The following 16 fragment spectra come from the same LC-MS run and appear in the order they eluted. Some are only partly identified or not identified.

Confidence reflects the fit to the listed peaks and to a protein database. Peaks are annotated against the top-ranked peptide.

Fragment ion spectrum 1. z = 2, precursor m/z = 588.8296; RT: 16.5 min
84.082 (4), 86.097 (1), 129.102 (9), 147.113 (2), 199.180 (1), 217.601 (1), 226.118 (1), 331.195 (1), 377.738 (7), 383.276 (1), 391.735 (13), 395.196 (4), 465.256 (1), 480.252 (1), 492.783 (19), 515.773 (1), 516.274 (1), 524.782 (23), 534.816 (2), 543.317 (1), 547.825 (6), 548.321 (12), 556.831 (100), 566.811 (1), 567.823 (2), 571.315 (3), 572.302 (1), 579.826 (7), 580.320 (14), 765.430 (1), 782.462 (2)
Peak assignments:
y1 +K	147.113
y3 +M(ox)T	395.196
b3 +ILR	383.276
b7	782.462
b7^2+	391.735
b8^2+ +M(ox)	465.256
b9^2+ +T	515.773
y1-H2O	129.102
y3-CH4SO	331.195
b7-NH3	765.430
a2	199.180
precursor-CH4SO^2+	556.831
precursor-H2O^2+	579.826
precursor-NH3^2+	580.320
imm. K-NH3	84.082
imm. L/I	86.097
b9^2+ 13C	516.274
Suggested sequence: ILRGRADM(ox)TK
Assignment confidence: fairly high
Mods: oxidation on M8
Species: Mus musculus
Neutral mass: 1175.645 Da

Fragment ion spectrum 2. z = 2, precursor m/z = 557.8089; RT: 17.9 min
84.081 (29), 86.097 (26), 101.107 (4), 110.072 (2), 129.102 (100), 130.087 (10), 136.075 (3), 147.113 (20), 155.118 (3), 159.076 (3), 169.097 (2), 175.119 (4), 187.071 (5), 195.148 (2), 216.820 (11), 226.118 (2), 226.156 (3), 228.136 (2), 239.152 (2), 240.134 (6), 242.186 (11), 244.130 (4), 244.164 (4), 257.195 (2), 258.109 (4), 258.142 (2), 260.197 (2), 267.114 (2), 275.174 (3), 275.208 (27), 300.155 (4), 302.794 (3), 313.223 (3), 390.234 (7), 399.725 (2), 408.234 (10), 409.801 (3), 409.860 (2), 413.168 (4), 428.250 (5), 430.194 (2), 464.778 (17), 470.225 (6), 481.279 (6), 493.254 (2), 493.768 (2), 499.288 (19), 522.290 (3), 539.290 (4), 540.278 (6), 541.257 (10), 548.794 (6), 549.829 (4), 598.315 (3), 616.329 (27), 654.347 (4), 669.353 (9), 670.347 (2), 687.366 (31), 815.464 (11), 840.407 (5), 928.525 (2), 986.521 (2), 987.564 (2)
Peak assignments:
y1 +K	147.113
y2 +K	275.208
y3 +D	390.234
y5 +PE	616.329
y6 +A	687.366
y7 +K	815.464
y7^2+	408.234
y8^2+ +I	464.778
y9^2+ +D	522.290
b2 +AD	187.071
b3 +I	300.155
b4 +K	428.250
b5 +A	499.288
b8 +PED	840.407
y1-H2O	129.102
y1-NH3	130.087
y2-H2O	257.195
y5-H2O	598.315
y6-H2O	669.353
y6-NH3	670.347
y7-NH3^2+	399.725
b5-H2O	481.279
a2	159.076
int. AP	169.097
int. IK	242.186
int. DK	244.130
int. IKA	313.223
int. APED	413.168
int. PEDK	470.225
imm. K-NH3	84.081
imm. L/I	86.097
imm. K	101.107
Suggested sequence: ADIKAPEDKK
Assignment confidence: high
Mods: none
Species: Mus musculus
Neutral mass: 1113.603 Da

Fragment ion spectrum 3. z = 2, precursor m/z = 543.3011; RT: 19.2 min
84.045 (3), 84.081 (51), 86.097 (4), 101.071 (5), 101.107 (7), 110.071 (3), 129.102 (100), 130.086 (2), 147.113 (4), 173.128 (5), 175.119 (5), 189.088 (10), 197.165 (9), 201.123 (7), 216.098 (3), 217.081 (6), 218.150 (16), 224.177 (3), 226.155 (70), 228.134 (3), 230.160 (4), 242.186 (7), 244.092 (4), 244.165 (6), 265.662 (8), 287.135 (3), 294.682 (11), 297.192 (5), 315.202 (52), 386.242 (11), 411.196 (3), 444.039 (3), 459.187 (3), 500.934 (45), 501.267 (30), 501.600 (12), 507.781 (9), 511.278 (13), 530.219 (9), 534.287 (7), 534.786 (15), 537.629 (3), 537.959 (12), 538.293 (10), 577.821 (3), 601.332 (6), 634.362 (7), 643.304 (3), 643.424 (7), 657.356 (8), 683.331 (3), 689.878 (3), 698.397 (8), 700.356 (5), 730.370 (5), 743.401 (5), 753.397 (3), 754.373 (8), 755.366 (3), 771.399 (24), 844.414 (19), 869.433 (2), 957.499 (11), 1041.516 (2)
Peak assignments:
y1 +K	147.113
y2 +P	244.165
y9	844.414
b2 +LK	242.186
b6	601.332
y1-H2O	129.102
y1-NH3	130.086
y2-H2O	226.155
b2-H2O	224.177
precursor-NH3^2+	534.786
imm. K-NH3	84.081
imm. L/I	86.097
imm. K	101.107
Suggested sequence: LKTNGSSPGPK
Assignment confidence: medium
Neutral mass: 1084.588 Da

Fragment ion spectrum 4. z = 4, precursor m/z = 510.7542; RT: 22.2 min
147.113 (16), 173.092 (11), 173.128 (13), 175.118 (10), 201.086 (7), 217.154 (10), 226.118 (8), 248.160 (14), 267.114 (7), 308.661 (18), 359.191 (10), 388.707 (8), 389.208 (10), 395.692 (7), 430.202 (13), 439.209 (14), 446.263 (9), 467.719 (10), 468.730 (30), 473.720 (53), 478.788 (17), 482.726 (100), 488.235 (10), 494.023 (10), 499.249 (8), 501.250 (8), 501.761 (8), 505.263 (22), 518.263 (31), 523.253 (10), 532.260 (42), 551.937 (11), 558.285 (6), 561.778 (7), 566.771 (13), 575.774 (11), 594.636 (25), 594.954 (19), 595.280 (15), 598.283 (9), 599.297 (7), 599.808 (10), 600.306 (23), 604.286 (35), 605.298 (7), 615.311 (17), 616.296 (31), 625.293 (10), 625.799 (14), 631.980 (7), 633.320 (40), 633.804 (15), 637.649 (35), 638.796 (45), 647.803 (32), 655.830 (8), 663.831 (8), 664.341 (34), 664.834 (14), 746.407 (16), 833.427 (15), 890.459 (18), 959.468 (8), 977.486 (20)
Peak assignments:
y1 +K	147.113
y2 +T	248.160
y4 +QE	505.263
y5 +Q	633.320
y6 +L	746.407
y7 +S	833.427
y8 +G	890.459
y9 +S	977.486
b5^2+	308.661
b7^2+ +SS	395.692
b8^2+ +S	439.209
b9^2+ +S	482.726
b10^2+ +V	532.260
b11^2+ +S	575.774
b12^2+ +G	604.286
b13^2+ +S	647.803
b17^3+	598.283
y3-H2O	359.191
y4-NH3	488.235
y5-H2O	615.311
y5-NH3	616.296
y9-H2O	959.468
b5-NH3	599.297
b8-H2O^2+	430.202
b9-H2O^2+	473.720
b10-H2O^2+	523.253
b11-H2O^2+	566.771
b12-H2O^2+	595.280
b13-H2O^2+	638.796
int. LQQE	499.249
Suggested sequence: RRSTDSSSSVSGSLQQETK
Assignment confidence: high
Mods: none
Species: Mus musculus
Neutral mass: 2038.988 Da

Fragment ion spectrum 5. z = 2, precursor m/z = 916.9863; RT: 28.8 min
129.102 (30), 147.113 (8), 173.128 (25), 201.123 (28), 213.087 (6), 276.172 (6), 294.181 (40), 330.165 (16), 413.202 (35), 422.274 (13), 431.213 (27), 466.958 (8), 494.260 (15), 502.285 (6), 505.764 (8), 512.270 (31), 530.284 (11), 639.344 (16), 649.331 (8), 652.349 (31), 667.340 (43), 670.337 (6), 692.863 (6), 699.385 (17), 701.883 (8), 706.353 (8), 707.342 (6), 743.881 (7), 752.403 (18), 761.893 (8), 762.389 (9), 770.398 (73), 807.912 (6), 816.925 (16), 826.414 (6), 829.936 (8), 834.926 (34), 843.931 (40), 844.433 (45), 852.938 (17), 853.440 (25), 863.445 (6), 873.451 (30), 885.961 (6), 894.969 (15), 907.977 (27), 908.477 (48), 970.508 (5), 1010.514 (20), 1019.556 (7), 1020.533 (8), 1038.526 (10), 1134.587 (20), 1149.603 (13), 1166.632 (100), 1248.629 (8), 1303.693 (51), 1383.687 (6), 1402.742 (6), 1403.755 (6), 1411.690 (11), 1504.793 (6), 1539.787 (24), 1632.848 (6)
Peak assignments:
y1 +K	147.113
y2 +F	294.181
y3 +K	422.274
y5 +NY	699.385
y7 +RD	970.508
y9 +PV	1166.632
y10 +H	1303.693
y10^2+	652.349
y11 +V	1402.742
y11^2+	701.883
y12^2+ +T	752.403
y13 +E	1632.848
y13^2+	816.925
b2 +TV	201.123
b3 +E	330.165
b4 +T	431.213
b5 +V	530.284
b6 +H	667.340
b9 +PVR	1019.556
b10 +D	1134.587
b11 +N	1248.629
b12 +Y	1411.690
b12^2+	706.353
b13 +K	1539.787
b13^2+	770.398
b14^2+ +F	843.931
y1-H2O	129.102
y2-H2O	276.172
y9-NH3	1149.603
y13-H2O^2+	807.912
b4-H2O	413.202
b5-H2O	512.270
b6-H2O	649.331
b13-NH3^2+	761.893
b14-H2O^2+	834.926
a2	173.128
a5	502.285
a6	639.344
precursor-H2O^2+	907.977
precursor-NH3^2+	908.477
b13-NH3^2+ 13C	762.389
b14^2+ 13C	844.433
y11 13C	1403.755
Suggested sequence: TVETVHPVRDNYKFK
Assignment confidence: high
Mods: none
Species: Mus musculus
Neutral mass: 1831.958 Da

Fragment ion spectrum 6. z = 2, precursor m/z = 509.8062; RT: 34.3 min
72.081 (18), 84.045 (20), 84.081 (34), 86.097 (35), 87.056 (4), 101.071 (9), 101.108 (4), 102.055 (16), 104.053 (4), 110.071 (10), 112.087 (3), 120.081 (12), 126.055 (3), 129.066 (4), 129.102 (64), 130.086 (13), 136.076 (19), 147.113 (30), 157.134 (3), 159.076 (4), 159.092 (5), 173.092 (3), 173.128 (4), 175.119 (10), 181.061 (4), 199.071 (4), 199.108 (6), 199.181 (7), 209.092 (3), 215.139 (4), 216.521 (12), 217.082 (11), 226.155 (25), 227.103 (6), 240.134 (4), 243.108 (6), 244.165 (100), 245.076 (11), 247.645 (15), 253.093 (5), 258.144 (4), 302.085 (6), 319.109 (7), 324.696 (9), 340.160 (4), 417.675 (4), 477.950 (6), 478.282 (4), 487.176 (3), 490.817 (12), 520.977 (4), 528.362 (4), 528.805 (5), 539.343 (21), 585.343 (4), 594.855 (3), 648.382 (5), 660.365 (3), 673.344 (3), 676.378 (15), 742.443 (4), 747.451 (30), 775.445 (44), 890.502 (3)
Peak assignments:
y1 +K	147.113
y2 +P	244.165
y6	747.451
b2 +AS	159.076
b6	676.378
b7 +V	775.445
y1-H2O	129.102
y1-NH3	130.086
y2-H2O	226.155
a6	648.382
imm. V	72.081
imm. K-NH3	84.081
imm. L/I	86.097
imm. K	101.108
imm. R-NH3	112.087
imm. F	120.081
Suggested sequence: ASIRTFVPK
Assignment confidence: high
Mods: none
Species: Mus musculus
Neutral mass: 1017.598 Da

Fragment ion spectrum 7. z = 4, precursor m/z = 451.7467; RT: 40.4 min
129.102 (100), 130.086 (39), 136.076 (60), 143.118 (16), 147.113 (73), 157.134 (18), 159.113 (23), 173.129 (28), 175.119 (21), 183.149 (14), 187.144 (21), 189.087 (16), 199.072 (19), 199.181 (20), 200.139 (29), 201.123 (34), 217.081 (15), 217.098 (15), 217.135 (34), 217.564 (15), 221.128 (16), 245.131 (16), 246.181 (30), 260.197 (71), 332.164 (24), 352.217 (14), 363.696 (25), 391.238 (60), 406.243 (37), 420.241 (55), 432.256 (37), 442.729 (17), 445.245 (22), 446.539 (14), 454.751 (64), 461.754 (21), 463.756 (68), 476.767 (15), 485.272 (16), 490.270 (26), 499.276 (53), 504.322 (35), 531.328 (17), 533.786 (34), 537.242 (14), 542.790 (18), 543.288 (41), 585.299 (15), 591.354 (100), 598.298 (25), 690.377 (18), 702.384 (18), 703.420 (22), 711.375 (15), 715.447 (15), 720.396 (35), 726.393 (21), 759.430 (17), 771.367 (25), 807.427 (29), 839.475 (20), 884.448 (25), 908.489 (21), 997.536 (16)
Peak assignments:
y1 +K	147.113
y2 +L	260.197
y3 +M	391.238
y4 +L	504.322
y5 +S	591.354
y6 +E	720.396
y7 +S	807.427
b7	726.393
b7^2+	363.696
b8 +L	839.475
b8^2+	420.241
b9^2+ +S	463.756
b10 +A	997.536
b10^2+	499.276
b11^2+ +S	542.790
y1-H2O	129.102
y1-NH3	130.086
y6-H2O	702.384
b9-H2O	908.489
b9-H2O^2+	454.751
b10-H2O^2+	490.270
b11-H2O^2+	533.786
int. LS-CO	173.129
int. SE-CO	189.087
int. SE-H2O	199.072
int. LS	201.123
int. SE	217.081
int. LM-CO	217.135
int. LM	245.131
int. SLM	332.164
int. SLML	445.245
int. PRGTEG	598.298
Suggested sequence: KPRGTEGLSASESLMLK
Assignment confidence: high
Mods: none
Species: Mus musculus
Neutral mass: 1802.958 Da

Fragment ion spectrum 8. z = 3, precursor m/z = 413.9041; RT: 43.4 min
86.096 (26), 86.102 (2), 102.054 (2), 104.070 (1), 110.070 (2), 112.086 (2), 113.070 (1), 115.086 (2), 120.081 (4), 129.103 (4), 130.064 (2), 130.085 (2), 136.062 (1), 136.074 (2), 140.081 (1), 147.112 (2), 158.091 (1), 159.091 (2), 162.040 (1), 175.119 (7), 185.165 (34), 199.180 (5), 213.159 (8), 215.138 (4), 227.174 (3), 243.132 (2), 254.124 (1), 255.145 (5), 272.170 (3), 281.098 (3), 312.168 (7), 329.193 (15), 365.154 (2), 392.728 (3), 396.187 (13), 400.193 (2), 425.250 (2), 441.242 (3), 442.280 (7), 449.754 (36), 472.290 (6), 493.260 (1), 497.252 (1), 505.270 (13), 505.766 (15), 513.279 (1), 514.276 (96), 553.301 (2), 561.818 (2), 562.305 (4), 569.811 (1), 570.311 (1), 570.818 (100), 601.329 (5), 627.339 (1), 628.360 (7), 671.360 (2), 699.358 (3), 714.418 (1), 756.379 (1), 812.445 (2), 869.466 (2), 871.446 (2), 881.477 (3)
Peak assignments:
y1 +R	175.119
y2 +P	272.170
y3 +G	329.193
y4 +L	442.280
y5 +W	628.360
y6^2+ +R	392.728
y7^2+ +N	449.754
y8^2+ +E	514.276
y9^2+ +L	570.818
b2 +VL	213.159
y1-NH3	158.091
y2-NH3	255.145
y3-NH3	312.168
y4-NH3	425.250
y7-NH3	881.477
y7-NH3^2+	441.242
y8-H2O^2+	505.270
y8-NH3^2+	505.766
y9-H2O^2+	561.818
y9-NH3^2+	562.305
a2	185.165
int. LE-CO	215.138
int. LE	243.132
int. ENR	400.193
int. LENR	513.279
int. NRWL	570.311
imm. L/I	86.096
imm. E	102.054
imm. R-NH3	112.086
imm. W	159.091
Suggested sequence: VLENRWLGPR
Assignment confidence: high
Mods: none
Species: Mus musculus
Neutral mass: 1238.690 Da

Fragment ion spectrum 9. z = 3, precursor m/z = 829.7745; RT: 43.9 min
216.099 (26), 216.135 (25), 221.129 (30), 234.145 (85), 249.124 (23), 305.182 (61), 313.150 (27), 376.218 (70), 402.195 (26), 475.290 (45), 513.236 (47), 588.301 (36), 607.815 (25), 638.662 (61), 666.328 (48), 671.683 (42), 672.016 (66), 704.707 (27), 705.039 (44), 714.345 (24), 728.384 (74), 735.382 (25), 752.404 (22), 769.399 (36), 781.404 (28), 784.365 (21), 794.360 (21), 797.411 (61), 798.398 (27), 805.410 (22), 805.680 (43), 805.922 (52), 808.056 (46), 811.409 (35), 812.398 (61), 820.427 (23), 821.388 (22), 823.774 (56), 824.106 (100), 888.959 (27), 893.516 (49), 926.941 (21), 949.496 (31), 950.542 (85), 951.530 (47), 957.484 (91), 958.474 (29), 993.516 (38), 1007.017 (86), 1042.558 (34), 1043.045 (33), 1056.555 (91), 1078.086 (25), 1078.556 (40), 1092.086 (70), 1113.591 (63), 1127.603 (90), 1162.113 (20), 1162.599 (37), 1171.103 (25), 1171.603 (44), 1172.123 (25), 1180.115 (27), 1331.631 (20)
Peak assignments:
y2 +SK	234.145
y3 +A	305.182
y4 +A	376.218
y5 +V	475.290
y10	1127.603
y11^2+ +S	607.815
y14^2+ +PPE	769.399
b8	893.516
b9 +G	950.542
b16^2+	888.959
b17^2+ +H	957.484
b18^2+ +V	1007.017
b19^2+ +V	1056.555
b20^2+ +A	1092.086
b22^2+ +AS	1171.103
y2-H2O	216.135
b22-H2O^2+	1162.113
b22-NH3^2+	1162.599
precursor-H2O^3+	823.774
precursor-NH3^3+	824.106
b22^2+ 13C	1171.603
Suggested sequence: VGERQPLLGPPESMREHVVAASK
Assignment confidence: high
Mods: none
Species: Mus musculus
Neutral mass: 2486.302 Da

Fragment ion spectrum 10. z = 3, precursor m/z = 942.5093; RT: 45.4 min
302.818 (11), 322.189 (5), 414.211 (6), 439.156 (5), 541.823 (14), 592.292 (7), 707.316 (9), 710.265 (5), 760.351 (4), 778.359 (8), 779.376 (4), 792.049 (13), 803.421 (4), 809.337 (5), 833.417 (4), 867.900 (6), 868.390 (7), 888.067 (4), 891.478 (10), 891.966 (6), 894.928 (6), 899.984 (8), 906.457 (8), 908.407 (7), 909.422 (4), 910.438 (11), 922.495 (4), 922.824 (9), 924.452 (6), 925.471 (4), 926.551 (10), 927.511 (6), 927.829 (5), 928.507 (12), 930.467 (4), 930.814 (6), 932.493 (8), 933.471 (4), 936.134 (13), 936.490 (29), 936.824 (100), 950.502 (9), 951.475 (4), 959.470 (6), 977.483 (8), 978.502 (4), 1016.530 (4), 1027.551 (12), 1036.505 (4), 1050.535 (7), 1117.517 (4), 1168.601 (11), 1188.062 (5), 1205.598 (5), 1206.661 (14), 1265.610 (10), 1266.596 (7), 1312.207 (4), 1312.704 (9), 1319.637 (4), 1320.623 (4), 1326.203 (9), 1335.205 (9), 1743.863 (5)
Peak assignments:
y10	926.551
y11^2+ +R	541.823
y17^2+	899.984
y24^2+	1206.661
y27^2+ +GAE	1335.205
b4	414.211
b11	1027.551
b17	1743.863
b18^2+ +R	950.502
b27^2+	1326.203
y17-NH3^2+	891.478
precursor-H2O^3+	936.490
precursor-NH3^3+	936.824
Suggested sequence: RGAESILAASAPPQHQERPGAVAIGSVR
Assignment confidence: low
Neutral mass: 2824.506 Da

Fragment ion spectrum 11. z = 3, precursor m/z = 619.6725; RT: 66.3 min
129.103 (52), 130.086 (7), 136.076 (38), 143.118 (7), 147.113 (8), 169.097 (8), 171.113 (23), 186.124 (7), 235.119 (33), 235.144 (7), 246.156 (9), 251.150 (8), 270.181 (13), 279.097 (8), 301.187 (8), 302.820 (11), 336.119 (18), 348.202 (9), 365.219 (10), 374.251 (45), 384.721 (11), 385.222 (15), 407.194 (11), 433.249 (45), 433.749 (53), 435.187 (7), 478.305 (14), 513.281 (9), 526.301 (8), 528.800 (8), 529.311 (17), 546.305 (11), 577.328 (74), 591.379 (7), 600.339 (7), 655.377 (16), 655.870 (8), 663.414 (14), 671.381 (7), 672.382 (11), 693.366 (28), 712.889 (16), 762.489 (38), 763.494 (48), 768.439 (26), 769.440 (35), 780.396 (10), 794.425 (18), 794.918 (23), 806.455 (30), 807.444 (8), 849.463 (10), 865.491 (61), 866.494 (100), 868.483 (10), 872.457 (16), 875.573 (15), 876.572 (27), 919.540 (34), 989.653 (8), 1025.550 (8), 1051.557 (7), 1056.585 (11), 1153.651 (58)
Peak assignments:
y1 +K	147.113
y3 +AR	374.251
y5 +GD	546.305
y6 +F	693.366
y7 +I	806.455
y8 +L	919.540
y9 +H	1056.585
y9^2+	528.800
y10 +P	1153.651
y10^2+	577.328
y12^2+ +GV	655.377
y13^2+ +D	712.889
y14^2+ +Y	794.425
y16^2+ +GV	872.457
b2 +LG	171.113
b3 +V	270.181
b4 +Y	433.249
b10	1051.557
y1-H2O	129.103
y1-NH3	130.086
a2	143.118
int. YDG	336.119
int. PHL	348.202
int. GVYD	435.187
imm. Y	136.076
Suggested sequence: LGVYDGVPHLIFGDARK
Assignment confidence: high
Mods: none
Species: Mus musculus
Neutral mass: 1855.996 Da

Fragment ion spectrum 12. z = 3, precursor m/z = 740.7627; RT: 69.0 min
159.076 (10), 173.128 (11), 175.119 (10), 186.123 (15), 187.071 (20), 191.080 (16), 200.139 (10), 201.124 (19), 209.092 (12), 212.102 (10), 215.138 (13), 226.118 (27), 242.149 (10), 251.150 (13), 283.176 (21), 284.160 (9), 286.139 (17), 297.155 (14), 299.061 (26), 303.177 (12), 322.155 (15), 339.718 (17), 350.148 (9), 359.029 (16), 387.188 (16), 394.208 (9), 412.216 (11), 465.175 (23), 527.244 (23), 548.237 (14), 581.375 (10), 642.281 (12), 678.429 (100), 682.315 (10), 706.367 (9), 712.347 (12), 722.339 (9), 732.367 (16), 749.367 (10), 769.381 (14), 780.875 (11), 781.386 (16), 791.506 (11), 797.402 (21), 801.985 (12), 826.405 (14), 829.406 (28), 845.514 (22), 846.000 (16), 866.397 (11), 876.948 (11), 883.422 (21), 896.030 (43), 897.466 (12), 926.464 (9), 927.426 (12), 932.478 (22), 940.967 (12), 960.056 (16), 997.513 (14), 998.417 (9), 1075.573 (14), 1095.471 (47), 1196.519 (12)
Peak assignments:
y1 +R	175.119
y5	581.375
y6 +P	678.429
y6^2+	339.718
y7 +I	791.506
y15^2+	801.985
y17^2+ +TS	896.030
y18^2+ +Q	960.056
b10	1075.573
b3-H2O	284.160
b4-H2O	412.216
Suggested sequence: TSLQTSSTRIPGSIIPPPLVR
Assignment confidence: fairly high
Mods: none
Species: Mus musculus
Neutral mass: 2219.266 Da

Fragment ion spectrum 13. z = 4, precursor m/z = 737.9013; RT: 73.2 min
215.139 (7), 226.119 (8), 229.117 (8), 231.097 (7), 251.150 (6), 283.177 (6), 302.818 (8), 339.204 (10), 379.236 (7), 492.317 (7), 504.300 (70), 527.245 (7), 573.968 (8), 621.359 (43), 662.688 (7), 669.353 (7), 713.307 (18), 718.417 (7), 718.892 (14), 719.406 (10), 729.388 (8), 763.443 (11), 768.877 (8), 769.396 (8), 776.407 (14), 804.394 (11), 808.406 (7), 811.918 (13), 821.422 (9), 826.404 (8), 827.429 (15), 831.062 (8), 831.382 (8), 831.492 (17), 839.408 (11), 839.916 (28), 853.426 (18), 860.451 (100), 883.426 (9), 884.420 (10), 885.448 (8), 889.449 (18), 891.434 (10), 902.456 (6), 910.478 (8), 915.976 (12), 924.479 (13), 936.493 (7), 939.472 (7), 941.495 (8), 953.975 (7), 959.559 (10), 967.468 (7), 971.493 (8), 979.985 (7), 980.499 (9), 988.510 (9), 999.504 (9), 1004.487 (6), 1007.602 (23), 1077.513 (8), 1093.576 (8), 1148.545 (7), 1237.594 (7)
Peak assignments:
y8	1007.602
y8^2+	504.300
y11^2+ +SQD	669.353
y12^2+ +V	718.892
y13^2+ +D	776.407
y14^2+ +A	811.918
y15^2+ +P	860.451
y15^3+	573.968
y16^2+ +Q	924.479
y17^2+ +Q	988.510
y19^2+ +PL	1093.576
y19^3+	729.388
y16-NH3^2+	915.976
int. PLQ	339.204
int. PPAL	379.236
int. PPALL	492.317
int. PPALLE	621.359
Suggested sequence: AAPPALLEPLQQPADVSQDPRHMVLVR
Assignment confidence: fairly high
Mods: none
Species: Mus musculus
Neutral mass: 2947.576 Da

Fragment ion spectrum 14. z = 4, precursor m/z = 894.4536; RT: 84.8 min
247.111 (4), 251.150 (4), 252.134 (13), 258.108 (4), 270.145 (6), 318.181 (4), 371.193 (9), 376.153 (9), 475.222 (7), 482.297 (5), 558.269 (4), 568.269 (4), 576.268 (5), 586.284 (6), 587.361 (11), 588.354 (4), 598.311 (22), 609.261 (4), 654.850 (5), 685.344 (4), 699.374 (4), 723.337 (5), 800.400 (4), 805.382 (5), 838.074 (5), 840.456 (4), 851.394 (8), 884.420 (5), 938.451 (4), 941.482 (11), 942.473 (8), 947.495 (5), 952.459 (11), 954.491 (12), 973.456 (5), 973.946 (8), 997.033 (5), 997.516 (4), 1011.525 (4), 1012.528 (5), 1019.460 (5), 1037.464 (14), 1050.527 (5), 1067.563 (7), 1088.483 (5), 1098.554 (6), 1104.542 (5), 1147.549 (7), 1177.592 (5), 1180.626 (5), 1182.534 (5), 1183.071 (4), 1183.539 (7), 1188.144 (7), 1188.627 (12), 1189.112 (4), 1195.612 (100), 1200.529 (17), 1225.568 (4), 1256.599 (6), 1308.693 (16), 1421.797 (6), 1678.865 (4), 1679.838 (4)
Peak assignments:
y5	587.361
y8 +TEH	954.491
y9 +G	1011.525
y10 +S	1098.554
y11 +P	1195.612
y11^2+	598.311
y12 +I	1308.693
y12^2+	654.850
y13 +I	1421.797
y16 +GAE	1678.865
y18^2+ +SQ	947.495
y19^2+ +V	997.033
y23^2+	1188.144
b2 +VM(ox)	247.111
b3 +E	376.153
b4 +V	475.222
b5 +T	576.268
b6 +F	723.337
b7 +Q	851.394
b9 +GE	1037.464
b10 +Y	1200.529
y11-H2O	1177.592
b5-H2O	558.269
b9-CH4SO	973.456
b9-H2O	1019.460
b10-H2O	1182.534
int. PAT-H2O	252.134
int. GAE	258.108
int. PAT	270.145
int. GAEI	371.193
int. PATLV	482.297
int. PSGTEH	609.261
y9 13C	1012.528
b10-H2O 13C	1183.539
Suggested sequence: VM(ox)EVTFQGEYPATLVSQGAEIIPSGTEHPVFPK
Assignment confidence: high
Mods: oxidation on M2
Species: Mus musculus
Neutral mass: 3573.785 Da

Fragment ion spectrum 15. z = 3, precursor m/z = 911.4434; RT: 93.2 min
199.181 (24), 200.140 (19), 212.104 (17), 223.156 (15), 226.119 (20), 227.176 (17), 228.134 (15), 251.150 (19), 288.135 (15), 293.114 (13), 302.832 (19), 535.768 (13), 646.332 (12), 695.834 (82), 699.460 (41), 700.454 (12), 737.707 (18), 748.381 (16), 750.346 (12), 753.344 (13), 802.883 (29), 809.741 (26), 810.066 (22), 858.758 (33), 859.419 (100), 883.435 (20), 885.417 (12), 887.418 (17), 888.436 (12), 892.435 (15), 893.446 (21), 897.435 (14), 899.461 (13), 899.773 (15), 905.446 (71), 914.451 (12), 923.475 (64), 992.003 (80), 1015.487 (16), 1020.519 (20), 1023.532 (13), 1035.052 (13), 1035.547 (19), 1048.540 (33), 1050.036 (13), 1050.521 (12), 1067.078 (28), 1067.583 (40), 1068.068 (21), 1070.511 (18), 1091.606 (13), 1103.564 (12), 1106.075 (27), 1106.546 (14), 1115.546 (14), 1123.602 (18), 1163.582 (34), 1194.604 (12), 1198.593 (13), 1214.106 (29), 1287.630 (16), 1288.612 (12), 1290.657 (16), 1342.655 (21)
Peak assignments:
y7	748.381
y12^2+	695.834
y13^2+ +D	753.344
y14^2+ +V	802.883
y15^2+ +L	859.419
y16^2+ +K	923.475
y17^2+ +H	992.003
y18^2+ +L	1048.540
y19^2+ +D	1106.075
y20^2+ +D	1163.582
y21^2+ +T	1214.106
y22^2+ +F	1287.630
y22^3+	858.758
y23^3+ +T	892.435
b9	1015.487
b12 +LVD	1342.655
y16-H2O^2+	914.451
b3-H2O	288.135
b21-H2O^2+	1198.593
precursor-H2O^3+	905.446
int. NL-CO	200.140
int. LH-CO	223.156
int. NL	228.134
int. LH	251.150
Suggested sequence: GTFTDDLHKLVDNWARDAMNLSGR
Assignment confidence: high
Mods: none
Species: Mus musculus
Neutral mass: 2731.308 Da

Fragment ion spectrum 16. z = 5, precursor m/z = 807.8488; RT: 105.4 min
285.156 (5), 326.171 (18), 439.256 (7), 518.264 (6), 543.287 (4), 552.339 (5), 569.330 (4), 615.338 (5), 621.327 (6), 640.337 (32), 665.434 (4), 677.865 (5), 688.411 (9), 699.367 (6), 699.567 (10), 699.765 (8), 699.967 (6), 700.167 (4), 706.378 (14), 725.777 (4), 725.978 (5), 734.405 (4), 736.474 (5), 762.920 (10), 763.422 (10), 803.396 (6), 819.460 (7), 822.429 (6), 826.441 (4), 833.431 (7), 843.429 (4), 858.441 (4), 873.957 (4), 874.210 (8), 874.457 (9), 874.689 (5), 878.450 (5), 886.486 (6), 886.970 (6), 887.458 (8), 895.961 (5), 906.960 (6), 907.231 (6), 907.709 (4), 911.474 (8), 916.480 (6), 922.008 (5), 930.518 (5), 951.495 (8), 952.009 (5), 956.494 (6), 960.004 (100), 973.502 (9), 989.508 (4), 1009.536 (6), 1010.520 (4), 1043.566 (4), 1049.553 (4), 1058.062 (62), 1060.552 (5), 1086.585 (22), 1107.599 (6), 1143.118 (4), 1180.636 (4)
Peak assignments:
y9	1180.636
y13^2+	833.431
y15^2+ +GV	911.474
y16^2+ +P	960.004
y16^3+	640.337
y17^2+ +V	1009.536
y18^2+ +P	1058.062
y19^2+ +V	1107.599
y20^2+ +A	1143.118
b6	569.330
b9 +KEM(ox)	973.502
b10 +I	1086.585
b13^2+ +PLD	706.378
b14^2+ +L	762.920
b15^2+ +L	819.460
y14-H2O^2+	873.957
y14-NH3^2+	874.457
y16-NH3^2+	951.495
y18-NH3^2+	1049.553
int. PLD	326.171
int. IPLD	439.256
int. KEM(ox)I	518.264
int. PLDLL	552.339
b14^2+ 13C	763.422
Suggested sequence: GILDAVKEM(ox)IPLDLLLAVPVPGVNIEEHLQLRQEEK
Assignment confidence: fairly high
Mods: oxidation on M9
Species: Mus musculus
Neutral mass: 4034.208 Da

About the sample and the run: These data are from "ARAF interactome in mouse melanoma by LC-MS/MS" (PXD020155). The biological material was derived from Mus musculus. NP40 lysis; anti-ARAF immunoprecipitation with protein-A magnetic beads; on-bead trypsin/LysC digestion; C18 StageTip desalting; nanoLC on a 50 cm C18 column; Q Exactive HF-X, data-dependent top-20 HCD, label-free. Sample conditions: strain: NRAS-mutated mouse melanoma cells; material: cultured melanoma cells; medium: HAM F-12 with 10% fetal bovine serum; extract: anti-ARAF immunoprecipitation, on-bead tryptic digest. Cleavage enzyme: trypsin. Instrument and fragmentation method: Q Exactive HF-X, HCD.